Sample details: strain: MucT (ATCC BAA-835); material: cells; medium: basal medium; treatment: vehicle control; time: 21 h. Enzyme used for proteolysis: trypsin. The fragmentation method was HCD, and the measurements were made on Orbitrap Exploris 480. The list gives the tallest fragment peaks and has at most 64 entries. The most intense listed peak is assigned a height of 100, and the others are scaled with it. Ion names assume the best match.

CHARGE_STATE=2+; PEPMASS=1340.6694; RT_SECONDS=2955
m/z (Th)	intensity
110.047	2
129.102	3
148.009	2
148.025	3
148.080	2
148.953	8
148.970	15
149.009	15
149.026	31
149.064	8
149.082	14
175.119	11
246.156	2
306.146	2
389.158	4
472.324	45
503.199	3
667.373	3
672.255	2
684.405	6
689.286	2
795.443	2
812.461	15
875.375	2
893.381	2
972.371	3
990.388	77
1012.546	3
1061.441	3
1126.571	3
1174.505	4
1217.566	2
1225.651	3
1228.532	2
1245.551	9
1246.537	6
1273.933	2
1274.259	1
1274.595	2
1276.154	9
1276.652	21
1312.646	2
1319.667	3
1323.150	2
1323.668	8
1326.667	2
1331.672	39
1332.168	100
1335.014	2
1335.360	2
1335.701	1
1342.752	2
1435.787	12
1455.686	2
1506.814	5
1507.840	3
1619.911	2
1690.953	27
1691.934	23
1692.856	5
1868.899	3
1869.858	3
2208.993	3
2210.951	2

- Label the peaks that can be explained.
  y1 at 175.12; y2 at 246.16; b3 at 389.16; y4 at 472.32; b4 at 503.20; y6-NH3 at 667.37; b5-NH3 at 672.26; y6 at 684.41; b5 at 689.29; y7-NH3 at 795.44; y7 at 812.46; b6 at 875.38; b7-H2O at 972.37; b7 at 990.39; y9 at 1012.55; b8 at 1061.44; y10 at 1126.57; b9 at 1174.51; y11 at 1225.65; b10-NH3 at 1228.53; b10 at 1245.55; y22²⁺ at 1276.15; y22²⁺ iso1 at 1276.65; precursor-H2O²⁺ at 1331.67; precursor-NH3²⁺ at 1332.17; y13 at 1435.79; b12 at 1455.69; y14 at 1506.81; y15 at 1619.91; y16 at 1690.95; b16 at 1868.90; b19 at 2208.99

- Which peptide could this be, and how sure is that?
  1. ECRNWWDALAPIVNAEQPDLIAR (confidence 99%)